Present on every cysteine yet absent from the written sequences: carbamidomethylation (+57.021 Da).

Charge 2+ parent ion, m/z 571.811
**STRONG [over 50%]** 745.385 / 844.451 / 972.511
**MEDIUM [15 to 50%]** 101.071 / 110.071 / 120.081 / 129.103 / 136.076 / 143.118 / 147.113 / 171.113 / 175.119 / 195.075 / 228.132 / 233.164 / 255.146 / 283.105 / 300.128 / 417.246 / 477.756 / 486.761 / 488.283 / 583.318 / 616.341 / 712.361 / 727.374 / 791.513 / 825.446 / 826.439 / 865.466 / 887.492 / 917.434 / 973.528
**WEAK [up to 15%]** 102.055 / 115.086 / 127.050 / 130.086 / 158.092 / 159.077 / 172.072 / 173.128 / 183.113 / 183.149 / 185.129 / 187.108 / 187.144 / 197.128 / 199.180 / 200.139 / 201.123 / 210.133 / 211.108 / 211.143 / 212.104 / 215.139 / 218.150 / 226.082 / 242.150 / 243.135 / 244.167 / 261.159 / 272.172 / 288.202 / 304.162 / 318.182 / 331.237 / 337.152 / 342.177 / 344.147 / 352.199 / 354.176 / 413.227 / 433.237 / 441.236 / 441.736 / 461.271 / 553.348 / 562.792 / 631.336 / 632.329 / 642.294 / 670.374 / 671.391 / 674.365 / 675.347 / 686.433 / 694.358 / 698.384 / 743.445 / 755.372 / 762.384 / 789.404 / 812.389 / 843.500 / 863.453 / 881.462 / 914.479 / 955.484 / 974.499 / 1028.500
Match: AVFIEHDIAK (high)
Calculated mass: 1141.6132 Da
Bond coverage: 7 of 9
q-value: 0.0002
Source protein: RelB protein (VC_A0349, Q9K3D4)
Protein positions: 97-106
Fragment matches: [(102.06, "imm(E)"), (110.07, "imm(H)"), (120.08, "imm(F)"), (129.10, "y1-H2O"), (130.09, "y1-NH3"), (143.12, "a2"), (147.11, "y1"), (171.11, "b2"), (200.14, "y2-H2O"), (201.12, "y2-NH3"), (218.15, "y2"), (318.18, "b3"), (331.24, "y3"), (413.23, "y7++"), (477.76, "y8-H2O++"), (486.76, "y8++"), (583.32, "y5"), (694.36, "y6-H2O"), (712.36, "y6"), (812.39, "b7"), (825.45, "y7"), (955.48, "y8-NH3"), (972.51, "y8")]

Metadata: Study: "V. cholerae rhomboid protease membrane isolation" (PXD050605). The biological material was derived from Vibrio cholerae O1 biovar El Tor str. N16961. The sample: strain: N16961; material: membrane fraction; fraction: gel band 10. For digestion, trypsin was used. For these measurements the instrument was Orbitrap Fusion Lumos.